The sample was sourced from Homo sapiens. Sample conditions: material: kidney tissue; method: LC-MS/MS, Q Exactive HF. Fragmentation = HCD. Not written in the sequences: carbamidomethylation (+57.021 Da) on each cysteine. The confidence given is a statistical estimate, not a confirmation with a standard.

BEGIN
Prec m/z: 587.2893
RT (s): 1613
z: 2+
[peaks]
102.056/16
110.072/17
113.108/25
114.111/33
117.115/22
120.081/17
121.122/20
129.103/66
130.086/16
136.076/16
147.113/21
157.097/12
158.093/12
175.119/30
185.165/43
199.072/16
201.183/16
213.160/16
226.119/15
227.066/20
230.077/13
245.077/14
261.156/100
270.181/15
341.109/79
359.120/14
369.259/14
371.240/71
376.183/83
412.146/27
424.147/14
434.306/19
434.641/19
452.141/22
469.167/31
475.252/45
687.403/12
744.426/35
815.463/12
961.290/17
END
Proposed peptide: EDNAGVIVN(+0.98)NK
Probability: 95%
Lower-ranked matches: nothing close
Modifications: deamidation on N9; Error: -2.8 ppm; Matched intensity: 63%; Bond coverage: 8 of 10; Source protein: Large ribosomal subunit protein uL14 (RPL23, P62829); Location: 99-109; Organism: Homo sapiens; Stretches of unproven order: E1-D2, V6-I7
Ions assigned:
y1 147.113
y2 261.156
y3 376.183
y4 475.252
y6 687.403
y7 744.426
y8 815.463
b2 245.077
b3 359.120
y1-H2O 129.103
y1-NH3 130.086
b2-H2O 227.066
b3-H2O 341.109
b4-H2O 412.146
b5-H2O 469.167
a1 102.056
internal-GV 157.097
internal-VI-CO 185.165
internal-VI 213.160
internal-DN 230.077
internal-GVI 270.181